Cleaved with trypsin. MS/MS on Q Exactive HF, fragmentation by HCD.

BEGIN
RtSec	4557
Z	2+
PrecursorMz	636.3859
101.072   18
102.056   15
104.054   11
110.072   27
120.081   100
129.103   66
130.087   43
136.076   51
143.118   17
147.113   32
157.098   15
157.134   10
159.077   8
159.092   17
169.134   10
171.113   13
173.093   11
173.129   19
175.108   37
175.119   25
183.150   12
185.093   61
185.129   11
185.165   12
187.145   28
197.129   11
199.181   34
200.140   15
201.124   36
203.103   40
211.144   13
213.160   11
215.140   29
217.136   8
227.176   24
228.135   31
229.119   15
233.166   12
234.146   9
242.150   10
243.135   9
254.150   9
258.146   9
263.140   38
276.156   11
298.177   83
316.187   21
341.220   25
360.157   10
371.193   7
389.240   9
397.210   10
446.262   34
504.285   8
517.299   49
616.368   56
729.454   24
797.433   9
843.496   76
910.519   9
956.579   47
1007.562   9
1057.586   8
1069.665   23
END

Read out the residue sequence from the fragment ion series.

The precursor at m/z 636.3859, charge 2+, has a neutral mass of 1270.757 Da.

y series (read from the C-terminus; start 19.018, water plus a proton):
y1 147.113: +128.095 = K
y2 276.156: +129.043 = E
y3 389.240: +113.084 = L/I
y4 446.262: +57.022 = G
y5 517.299: +71.037 = A
y6 616.368: +99.069 = V
y7 729.454: +113.086 = L/I
y8 843.496: +114.042 = N
y9 956.579: +113.083 = L/I
y10 1069.665: +113.086 = L/I
Interval from the last y ion to the full peptide (MH+): 202.10 = tentatively T + T

For the b series, read from the N-terminus and start from a proton (1.007):
b2 203.103: +202.096 = perhaps A + M, or C + V, or T + T (order unknown)
b3 316.187: +113.084 = L/I

These singly charged ions give only part of the sequence: <202.096>LLNLVAGLEK. Any L could be I.

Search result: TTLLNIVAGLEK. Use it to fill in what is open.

202.096 = TT (calculated 202.095)
The whole peptide comes to 1270.750 Da, against 1270.757 measured.

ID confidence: almost certain, 99%
Fragment matches: y1 147.113 | y2 276.156 | y3 389.240 | y4 446.262 | y5 517.299 | y6 616.368 | y7 729.454 | y8 843.496 | y9 956.579 | y10 1069.665 | b2 203.103 | b3 316.187 | y1-H2O 129.103 | y1-NH3 130.087 | y2-H2O 258.146 | b2-H2O 185.093 | b3-H2O 298.177 | a2 175.108 | internal-VA-CO 143.118 | internal-VA 171.113 | internal-IV-CO 185.165 | internal-TL-CO 187.145 | internal-TL-H2O 197.129 | internal-LL-CO 199.181 | internal-LN-CO 200.140 | internal-IV 213.160 | internal-TL 215.140 | internal-LL 227.176 | internal-LN 228.135 | internal-AGL 242.150 | internal-LE 243.135 | internal-LLN 341.220 | internal-AGLE 371.193 | immonium E 102.056